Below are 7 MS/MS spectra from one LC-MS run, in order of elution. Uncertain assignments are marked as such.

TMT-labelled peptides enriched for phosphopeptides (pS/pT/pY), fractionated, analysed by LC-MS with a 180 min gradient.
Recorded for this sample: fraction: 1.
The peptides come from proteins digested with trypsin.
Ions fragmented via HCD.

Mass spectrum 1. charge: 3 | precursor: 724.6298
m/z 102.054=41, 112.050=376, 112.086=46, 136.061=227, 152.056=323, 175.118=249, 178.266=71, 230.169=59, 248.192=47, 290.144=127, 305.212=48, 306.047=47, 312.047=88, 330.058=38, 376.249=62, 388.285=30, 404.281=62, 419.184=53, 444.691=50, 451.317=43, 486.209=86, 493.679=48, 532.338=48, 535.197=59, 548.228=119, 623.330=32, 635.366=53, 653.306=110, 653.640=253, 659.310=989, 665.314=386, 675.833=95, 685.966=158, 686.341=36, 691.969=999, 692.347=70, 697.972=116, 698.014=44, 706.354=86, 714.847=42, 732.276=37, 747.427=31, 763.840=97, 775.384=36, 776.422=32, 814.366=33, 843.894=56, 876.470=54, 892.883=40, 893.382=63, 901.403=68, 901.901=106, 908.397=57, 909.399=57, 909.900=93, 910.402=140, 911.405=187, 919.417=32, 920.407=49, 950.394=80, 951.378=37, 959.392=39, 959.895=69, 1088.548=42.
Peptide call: [TMTpro]-VQSQEET[Phospho]RS[Phospho]DEEDR (0.99)
Fragment assignments:
m/z 102.054=41 immonium E, 112.050=376 ?, 112.086=46 immonium R-NH3, 136.061=227 ?, 152.056=323 ?, 175.118=249 y(1), 178.266=71 ?, 230.169=59 ?, 248.192=47 ?, 290.144=127 y(2), 305.212=48 intact tag, 306.047=47 ?, 312.047=88 ?, 330.058=38 ?, 376.249=62 ?, 388.285=30 ?, 404.281=62 b(1), 419.184=53 y(3), 444.691=50 y(7)-H3PO4 2+, 451.317=43 ?, 486.209=86 ?, 493.679=48 y(7) 2+, 532.338=48 b(2), 535.197=59 y(8)-H3PO4 2+, 548.228=119 y(4), 623.330=32 ?, 635.366=53 ?, 653.306=110 ?, 653.640=253 ?, 659.310=989 ?, 665.314=386 ?, 675.833=95 ?, 685.966=158 ?, 686.341=36 ?, 691.969=999 prec-H3PO4 3+, 692.347=70 ?, 697.972=116 ?, 698.014=44 ?, 706.354=86 ?, 714.847=42 ?, 732.276=37 y(6)-H3PO4, 747.427=31 b(4), 763.840=97 b(10)-H3PO4 2+, 775.384=36 ?, 776.422=32 ?, 814.366=33 ?, 843.894=56 ?, 876.470=54 b(5), 892.883=40 b(12)-H3PO4 2+, 893.382=63 b(12)-H3PO4 2+ iso1, 901.403=68 ?, 901.901=106 ?, 908.397=57 ?, 909.399=57 ?, 909.900=93 ?, 910.402=140 ?, 911.405=187 ?, 919.417=32 ?, 920.407=49 ?, 950.394=80 b(13)-H3PO4 2+, 951.378=37 ?, 959.392=39 ?, 959.895=69 ?, 1088.548=42 b(7)-H3PO4.

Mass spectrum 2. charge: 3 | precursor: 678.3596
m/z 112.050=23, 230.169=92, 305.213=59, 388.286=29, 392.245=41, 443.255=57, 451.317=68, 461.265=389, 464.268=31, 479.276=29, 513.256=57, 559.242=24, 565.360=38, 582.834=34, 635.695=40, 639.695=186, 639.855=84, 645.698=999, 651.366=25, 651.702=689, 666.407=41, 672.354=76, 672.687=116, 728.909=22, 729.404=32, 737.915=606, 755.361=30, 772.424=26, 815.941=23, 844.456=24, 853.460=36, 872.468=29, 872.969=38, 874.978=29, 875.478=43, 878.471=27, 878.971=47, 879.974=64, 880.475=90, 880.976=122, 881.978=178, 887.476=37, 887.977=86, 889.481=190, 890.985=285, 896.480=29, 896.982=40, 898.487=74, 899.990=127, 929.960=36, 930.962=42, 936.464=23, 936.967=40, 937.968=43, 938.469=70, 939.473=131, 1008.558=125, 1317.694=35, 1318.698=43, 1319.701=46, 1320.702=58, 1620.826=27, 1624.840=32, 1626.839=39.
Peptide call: [TMTpro]-SS[Phospho]PVNRPSSATNK[TMTpro] (0.99)
Fragment assignments:
m/z 112.050=23 ?, 230.169=92 ?, 305.213=59 intact tag, 388.286=29 ?, 392.245=41 b(1), 443.255=57 ?, 451.317=68 y(1), 461.265=389 b(2)-H3PO4, 464.268=31 b(6)-H3PO4 2+, 479.276=29 ?, 513.256=57 b(6) 2+, 559.242=24 b(2), 565.360=38 y(2), 582.834=34 y(8) 2+, 635.695=40 ?, 639.695=186 ?, 639.855=84 y(9) 2+, 645.698=999 prec-H3PO4 3+, 651.366=25 ?, 651.702=689 ?, 666.407=41 y(3), 672.354=76 prec-H2O 3+, 672.687=116 prec-NH3 3+, 728.909=22 y(11)-H2O 2+, 729.404=32 y(11)-NH3 2+, 737.915=606 y(11) 2+, 755.361=30 b(4), 772.424=26 y(12)-H3PO4 2+, 815.941=23 ?, 844.456=24 ?, 853.460=36 ?, 872.468=29 ?, 872.969=38 ?, 874.978=29 ?, 875.478=43 ?, 878.471=27 ?, 878.971=47 ?, 879.974=64 ?, 880.475=90 ?, 880.976=122 ?, 881.978=178 ?, 887.476=37 ?, 887.977=86 ?, 889.481=190 ?, 890.985=285 ?, 896.480=29 ?, 896.982=40 ?, 898.487=74 ?, 899.990=127 ?, 929.960=36 ?, 930.962=42 ?, 936.464=23 ?, 936.967=40 ?, 937.968=43 ?, 938.469=70 ?, 939.473=131 ?, 1008.558=125 y(7), 1317.694=35 ?, 1318.698=43 ?, 1319.701=46 ?, 1320.702=58 ?, 1620.826=27 ?, 1624.840=32 ?, 1626.839=39 ?.

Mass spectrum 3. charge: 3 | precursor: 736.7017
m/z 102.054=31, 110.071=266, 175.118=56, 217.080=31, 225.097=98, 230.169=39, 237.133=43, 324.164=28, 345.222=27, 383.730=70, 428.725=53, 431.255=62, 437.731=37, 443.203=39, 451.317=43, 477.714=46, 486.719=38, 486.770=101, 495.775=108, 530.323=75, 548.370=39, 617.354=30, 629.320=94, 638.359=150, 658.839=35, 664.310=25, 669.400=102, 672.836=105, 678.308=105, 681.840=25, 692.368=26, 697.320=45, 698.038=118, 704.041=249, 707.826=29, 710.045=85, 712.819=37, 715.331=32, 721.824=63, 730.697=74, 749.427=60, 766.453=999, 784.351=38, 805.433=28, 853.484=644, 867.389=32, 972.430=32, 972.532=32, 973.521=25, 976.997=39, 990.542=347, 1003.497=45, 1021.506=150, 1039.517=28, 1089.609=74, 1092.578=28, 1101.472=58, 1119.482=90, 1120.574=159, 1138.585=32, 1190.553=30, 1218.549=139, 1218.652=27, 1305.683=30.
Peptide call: [TMTpro]-GS[Phospho]VSSTSEVHSPPNIGLR (0.95)
Fragment assignments:
m/z 102.054=31 immonium E, 110.071=266 immonium H, 175.118=56 y(1), 217.080=31 int. SE, 225.097=98 int. HS, 230.169=39 ?, 237.133=43 int. VH, 324.164=28 int. VHS, 345.222=27 y(3), 383.730=70 y(7) 2+, 428.725=53 ?, 431.255=62 b(2)-H3PO4, 437.731=37 ?, 443.203=39 ?, 451.317=43 ?, 477.714=46 ?, 486.719=38 ?, 486.770=101 y(9)-H2O 2+, 495.775=108 y(9) 2+, 530.323=75 b(3)-H3PO4, 548.370=39 ?, 617.354=30 b(4)-H3PO4, 629.320=94 b(10)-H3PO4 2+, 638.359=150 ?, 658.839=35 ?, 664.310=25 ?, 669.400=102 y(6), 672.836=105 b(11)-H3PO4 2+, 678.308=105 b(10) 2+, 681.840=25 ?, 692.368=26 ?, 697.320=45 b(4)-H2O, 698.038=118 ?, 704.041=249 prec-H3PO4 3+, 707.826=29 ?, 710.045=85 ?, 712.819=37 b(11)-H2O 2+, 715.331=32 b(4), 721.824=63 b(11) 2+, 730.697=74 prec-H2O 3+, 749.427=60 y(7)-NH3, 766.453=999 y(7), 784.351=38 b(5)-H2O, 805.433=28 b(6)-H3PO4, 853.484=644 y(8), 867.389=32 b(14)-NH3 2+, 972.430=32 b(7)-H2O, 972.532=32 y(9)-H2O, 973.521=25 y(9)-NH3, 976.997=39 ?, 990.542=347 y(9), 1003.497=45 ?, 1021.506=150 b(8)-H3PO4, 1039.517=28 ?, 1089.609=74 y(10), 1092.578=28 ?, 1101.472=58 b(8)-H2O, 1119.482=90 b(8), 1120.574=159 b(9)-H3PO4, 1138.585=32 ?, 1190.553=30 a(9), 1218.549=139 b(9), 1218.652=27 y(11), 1305.683=30 y(12).

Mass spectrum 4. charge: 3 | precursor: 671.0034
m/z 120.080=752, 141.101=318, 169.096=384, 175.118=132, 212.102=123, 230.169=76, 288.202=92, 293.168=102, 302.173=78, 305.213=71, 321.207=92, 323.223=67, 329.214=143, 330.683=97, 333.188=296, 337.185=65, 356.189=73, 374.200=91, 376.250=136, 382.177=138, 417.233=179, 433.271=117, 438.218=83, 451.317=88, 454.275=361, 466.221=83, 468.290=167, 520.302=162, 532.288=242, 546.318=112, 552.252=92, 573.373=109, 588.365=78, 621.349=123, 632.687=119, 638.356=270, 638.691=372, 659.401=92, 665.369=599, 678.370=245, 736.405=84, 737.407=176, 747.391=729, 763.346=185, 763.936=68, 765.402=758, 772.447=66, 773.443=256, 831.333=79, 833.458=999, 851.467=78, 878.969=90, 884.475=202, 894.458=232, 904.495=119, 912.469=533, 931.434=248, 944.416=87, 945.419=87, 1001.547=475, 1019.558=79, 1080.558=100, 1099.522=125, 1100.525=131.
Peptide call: [TMTpro]-AGSTGSFPAPAPNPS[Phospho]LR (0.98)
Fragment assignments:
m/z 120.080=752 immonium F, 141.101=318 int. PA-CO, 169.096=384 int. PA, 175.118=132 y(1), 212.102=123 int. PN, 230.169=76 ?, 288.202=92 y(2), 293.168=102 ?, 302.173=78 ?, 305.213=71 intact tag, 321.207=92 ?, 323.223=67 ?, 329.214=143 ?, 330.683=97 ?, 333.188=296 y(6)-H3PO4 2+, 337.185=65 int. PAPA, 356.189=73 ?, 374.200=91 ?, 376.250=136 b(1), 382.177=138 y(6) 2+, 417.233=179 y(8)-H3PO4 2+, 433.271=117 b(2), 438.218=83 ?, 451.317=88 ?, 454.275=361 y(4)-H3PO4, 466.221=83 y(8) 2+, 468.290=167 ?, 520.302=162 b(3), 532.288=242 ?, 546.318=112 ?, 552.252=92 y(4), 573.373=109 ?, 588.365=78 ?, 621.349=123 b(4), 632.687=119 ?, 638.356=270 ?, 638.691=372 ?, 659.401=92 ?, 665.369=599 y(6)-H3PO4, 678.370=245 b(5), 736.405=84 y(7)-H3PO4, 737.407=176 a(6), 747.391=729 b(6)-H2O, 763.346=185 y(6), 763.936=68 ?, 765.402=758 b(6), 772.447=66 ?, 773.443=256 ?, 831.333=79 ?, 833.458=999 y(8)-H3PO4, 851.467=78 ?, 878.969=90 ?, 884.475=202 a(7), 894.458=232 b(7)-H2O, 904.495=119 y(9)-H3PO4, 912.469=533 b(7), 931.434=248 y(8), 944.416=87 ?, 945.419=87 ?, 1001.547=475 y(10)-H3PO4, 1019.558=79 ?, 1080.558=100 b(9), 1099.522=125 y(10), 1100.525=131 y(10) iso1.

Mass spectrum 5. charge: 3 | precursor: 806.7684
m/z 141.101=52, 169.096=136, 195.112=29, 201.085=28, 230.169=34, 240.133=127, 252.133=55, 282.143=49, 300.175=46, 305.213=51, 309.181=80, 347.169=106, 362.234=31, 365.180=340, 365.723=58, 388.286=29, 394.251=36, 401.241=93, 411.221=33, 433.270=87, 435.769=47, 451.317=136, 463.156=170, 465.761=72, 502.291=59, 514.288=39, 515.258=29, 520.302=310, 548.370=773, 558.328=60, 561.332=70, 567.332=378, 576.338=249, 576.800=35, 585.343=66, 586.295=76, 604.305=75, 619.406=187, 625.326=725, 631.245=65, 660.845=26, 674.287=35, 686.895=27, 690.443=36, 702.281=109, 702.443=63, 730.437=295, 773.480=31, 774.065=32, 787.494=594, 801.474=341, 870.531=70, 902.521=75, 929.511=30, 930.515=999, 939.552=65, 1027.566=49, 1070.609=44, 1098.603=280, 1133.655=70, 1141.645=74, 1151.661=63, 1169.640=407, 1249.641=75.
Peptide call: [TMTpro]-GASPLAEPAAPPST[Phospho]PAAPK[TMTpro] (0.95)
Fragment assignments:
m/z 141.101=52 int. PA-CO, 169.096=136 int. PA, 195.112=29 int. PP, 201.085=28 int. AE, 230.169=34 ?, 240.133=127 int. PAA, 252.133=55 ?, 282.143=49 int. PPS, 300.175=46 ?, 305.213=51 intact tag, 309.181=80 ?, 347.169=106 ?, 362.234=31 b(1), 365.180=340 ?, 365.723=58 ?, 388.286=29 ?, 394.251=36 y(5) 2+, 401.241=93 ?, 411.221=33 int. PLAE, 433.270=87 b(2), 435.769=47 y(6)-H3PO4 2+, 451.317=136 y(1), 463.156=170 int. PPST[Phospho], 465.761=72 ?, 502.291=59 b(3)-H2O, 514.288=39 ?, 515.258=29 ?, 520.302=310 b(3), 548.370=773 y(2), 558.328=60 ?, 561.332=70 ?, 567.332=378 ?, 576.338=249 y(9)-H3PO4 2+, 576.800=35 y(8) 2+, 585.343=66 ?, 586.295=76 ?, 604.305=75 ?, 619.406=187 y(3), 625.326=725 y(9) 2+, 631.245=65 int. PPST[Phospho]PA, 660.845=26 y(10) 2+, 674.287=35 ?, 686.895=27 ?, 690.443=36 y(4), 702.281=109 ?, 702.443=63 a(5), 730.437=295 b(5), 773.480=31 a(6), 774.065=32 ?, 787.494=594 y(5), 801.474=341 b(6), 870.531=70 y(6)-H3PO4, 902.521=75 a(7), 929.511=30 ?, 930.515=999 b(7), 939.552=65 ?, 1027.566=49 b(8), 1070.609=44 a(9), 1098.603=280 b(9), 1133.655=70 ?, 1141.645=74 a(10), 1151.661=63 y(9)-H3PO4, 1169.640=407 b(10), 1249.641=75 y(9).

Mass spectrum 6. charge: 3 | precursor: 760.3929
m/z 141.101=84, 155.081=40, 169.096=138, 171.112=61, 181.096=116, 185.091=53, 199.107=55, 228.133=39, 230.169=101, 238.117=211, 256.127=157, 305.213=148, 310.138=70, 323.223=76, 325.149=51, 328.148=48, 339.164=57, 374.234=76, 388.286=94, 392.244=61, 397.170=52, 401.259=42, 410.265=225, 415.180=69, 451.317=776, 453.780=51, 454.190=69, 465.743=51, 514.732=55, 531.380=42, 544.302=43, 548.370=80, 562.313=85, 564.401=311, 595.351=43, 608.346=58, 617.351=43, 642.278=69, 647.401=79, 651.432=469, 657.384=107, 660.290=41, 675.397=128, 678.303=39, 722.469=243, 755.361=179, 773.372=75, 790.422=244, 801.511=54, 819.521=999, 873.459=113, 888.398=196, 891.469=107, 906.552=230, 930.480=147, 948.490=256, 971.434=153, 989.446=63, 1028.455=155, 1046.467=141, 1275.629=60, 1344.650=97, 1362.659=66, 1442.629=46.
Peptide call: [TMTpro]-ST[Phospho]SIDTGPTESPASLK[TMTpro] (0.65) or [TMTpro]-S[Phospho]TSIDTGPTESPASLK[TMTpro] (0.25) or [TMTpro]-STS[Phospho]IDTGPTESPASLK[TMTpro] (0.10)
The doubt is over which residue is modified.
Fragment assignments (first sequence):
m/z 141.101=84 int. PA-CO, 155.081=40 int. GP, 169.096=138 int. PA, 171.112=61 int. PT-CO, 181.096=116 int. PT-H2O, 185.091=53 int. SP, 199.107=55 int. PT, 228.133=39 ?, 230.169=101 ?, 238.117=211 int. TGP-H2O, 256.127=157 int. TGP, 305.213=148 intact tag, 310.138=70 int. PTE-H2O, 323.223=76 ?, 325.149=51 ?, 328.148=48 int. PTE, 339.164=57 ?, 374.234=76 ?, 388.286=94 ?, 392.244=61 b(1), 397.170=52 ?, 401.259=42 y(5)-H2O 2+, 410.265=225 y(5) 2+, 415.180=69 int. PTES, 451.317=776 y(1), 453.780=51 y(6) 2+, 454.190=69 ?, 465.743=51 ?, 514.732=55 ?, 531.380=42 ?, 544.302=43 ?, 548.370=80 ?, 562.313=85 b(3)-H3PO4, 564.401=311 y(2), 595.351=43 ?, 608.346=58 y(9)-H2O 2+, 617.351=43 y(9) 2+, 642.278=69 b(3)-H2O, 647.401=79 ?, 651.432=469 y(3), 657.384=107 ?, 660.290=41 b(3), 675.397=128 b(4)-H3PO4, 678.303=39 ?, 722.469=243 y(4), 755.361=179 b(4)-H2O, 773.372=75 b(4), 790.422=244 b(5)-H3PO4, 801.511=54 y(5)-H2O, 819.521=999 y(5), 873.459=113 ?, 888.398=196 b(5), 891.469=107 b(6)-H3PO4, 906.552=230 y(6), 930.480=147 ?, 948.490=256 b(7)-H3PO4, 971.434=153 b(6)-H2O, 989.446=63 b(6), 1028.455=155 b(7)-H2O, 1046.467=141 b(7), 1275.629=60 b(10)-H3PO4, 1344.650=97 ?, 1362.659=66 b(11)-H3PO4, 1442.629=46 b(11)-H2O.

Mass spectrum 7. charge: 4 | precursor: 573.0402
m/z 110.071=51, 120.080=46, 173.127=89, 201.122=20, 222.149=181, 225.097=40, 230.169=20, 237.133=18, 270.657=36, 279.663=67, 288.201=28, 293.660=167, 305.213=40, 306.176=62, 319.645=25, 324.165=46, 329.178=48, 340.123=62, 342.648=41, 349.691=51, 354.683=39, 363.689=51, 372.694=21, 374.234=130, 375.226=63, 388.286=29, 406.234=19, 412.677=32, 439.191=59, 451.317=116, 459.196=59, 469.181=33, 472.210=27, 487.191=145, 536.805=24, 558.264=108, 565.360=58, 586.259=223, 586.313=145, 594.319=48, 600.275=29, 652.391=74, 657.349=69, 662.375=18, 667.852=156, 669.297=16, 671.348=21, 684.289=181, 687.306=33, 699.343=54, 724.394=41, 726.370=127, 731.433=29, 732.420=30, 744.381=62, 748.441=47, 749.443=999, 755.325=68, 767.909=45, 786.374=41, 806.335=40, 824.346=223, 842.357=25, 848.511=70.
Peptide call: [TMTpro]-S[Phospho]PDASIFDSHVPSNK[TMTpro] (0.99)
Fragment assignments:
m/z 110.071=51 immonium H, 120.080=46 immonium F, 173.127=89 int. SI-CO, 201.122=20 int. SI, 222.149=181 ?, 225.097=40 int. SH, 230.169=20 ?, 237.133=18 int. HV, 270.657=36 ?, 279.663=67 ?, 288.201=28 ?, 293.660=167 ?, 305.213=40 intact tag, 306.176=62 ?, 319.645=25 ?, 324.165=46 int. SHV, 329.178=48 ?, 340.123=62 int. DSH, 342.648=41 ?, 349.691=51 ?, 354.683=39 ?, 363.689=51 ?, 372.694=21 ?, 374.234=130 ?, 375.226=63 y(4) 2+, 388.286=29 ?, 406.234=19 ?, 412.677=32 ?, 439.191=59 int. DSHV, 451.317=116 y(1), 459.196=59 ?, 469.181=33 ?, 472.210=27 b(1), 487.191=145 int. FDSH, 536.805=24 y(7) 2+, 558.264=108 ?, 565.360=58 y(2), 586.259=223 ?, 586.313=145 b(3)-H3PO4, 594.319=48 y(8) 2+, 600.275=29 ?, 652.391=74 y(3), 657.349=69 b(4)-H3PO4, 662.375=18 ?, 667.852=156 y(9) 2+, 669.297=16 ?, 671.348=21 ?, 684.289=181 b(3), 687.306=33 ?, 699.343=54 ?, 724.394=41 y(10) 2+, 726.370=127 ?, 731.433=29 y(4)-H2O, 732.420=30 y(4)-NH3, 744.381=62 b(5)-H3PO4, 748.441=47 ?, 749.443=999 y(4), 755.325=68 b(4), 767.909=45 y(11) 2+, 786.374=41 ?, 806.335=40 ?, 824.346=223 b(5)-H2O, 842.357=25 b(5), 848.511=70 y(5).